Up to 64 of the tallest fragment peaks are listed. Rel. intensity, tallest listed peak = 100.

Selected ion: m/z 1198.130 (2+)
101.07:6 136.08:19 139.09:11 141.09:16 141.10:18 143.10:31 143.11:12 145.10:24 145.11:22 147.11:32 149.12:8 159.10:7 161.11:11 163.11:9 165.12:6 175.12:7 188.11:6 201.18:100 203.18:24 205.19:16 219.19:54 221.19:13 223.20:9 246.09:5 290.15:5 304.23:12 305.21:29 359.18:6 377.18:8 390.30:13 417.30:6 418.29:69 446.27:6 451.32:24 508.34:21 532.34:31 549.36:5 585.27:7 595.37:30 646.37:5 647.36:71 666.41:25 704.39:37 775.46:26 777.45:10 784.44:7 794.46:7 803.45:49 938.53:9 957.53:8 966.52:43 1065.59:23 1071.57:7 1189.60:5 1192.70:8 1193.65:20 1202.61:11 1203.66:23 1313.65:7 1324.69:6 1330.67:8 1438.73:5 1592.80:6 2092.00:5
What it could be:
  (itraq8)-LNDGVYVQMNYQASGK(itraq8)	99%
Modifications: an iTRAQ 8-plex tag on the N-terminus and an iTRAQ 8-plex tag on K16
Elemental formula: C91[13C]14H167N27[15N]2O32S
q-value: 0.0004
Protein match: Small ribosomal subunit protein bS6 (rpsF, B0JSQ9)
Position in protein: 56-71
Protein's organism: Microcystis aeruginosa
Observed mass: 2394.245 Da
Identified fragments:
101.07 6 Imm-Q
136.08 19 Imm-Y
139.09 11 unassigned
141.09 16 unassigned
141.10 18 unassigned
143.10 31 unassigned
143.11 12 unassigned
145.10 24 unassigned
145.11 22 unassigned
147.11 32 unassigned
149.12 8 unassigned
159.10 7 unassigned
161.11 11 unassigned
163.11 9 unassigned
165.12 6 unassigned
175.12 7 unassigned
188.11 6 unassigned
201.18 100 unassigned
203.18 24 unassigned
205.19 16 unassigned
219.19 54 unassigned
221.19 13 unassigned
223.20 9 unassigned
246.09 5 internal MN
290.15 5 unassigned
304.23 12 unassigned
305.21 29 cleaved tag
359.18 6 internal VQM
377.18 8 unassigned
390.30 13 a1
417.30 6 unassigned
418.29 69 b1
446.27 6 unassigned
451.32 24 y1
508.34 21 y2
532.34 31 b2
549.36 5 unassigned
585.27 7 unassigned
595.37 30 y3
646.37 5 unassigned
647.36 71 b3
666.41 25 y4
704.39 37 b4
775.46 26 a5
777.45 10 y5-17
784.44 7 unassigned
794.46 7 y5
803.45 49 b5
938.53 9 a6
957.53 8 y6
966.52 43 b6
1065.59 23 b7
1071.57 7 y7
1189.60 5 precursor-17^2
1192.70 8 unassigned
1193.65 20 b8
1202.61 11 y8
1203.66 23 unassigned
1313.65 7 y9-17
1324.69 6 b9
1330.67 8 y9
1438.73 5 b10
1592.80 6 y11
2092.00 5 unassigned

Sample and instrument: In terms of species, the sample is from Microcystis aeruginosa. Experimental condition: strain: FACHB-905; material: cells; medium: BG-11 with varied phosphorus; time: 7 days; mixed conditions: phosphorus 5.4 mg/L (2 replicates), 0.054 mg/L (3 replicates), 0 mg/L (3 replicates); fraction: SCX fraction 5. Proteolysis: trypsin. Peptides were fragmented with HCD and the spectra were recorded on Q Exactive HF.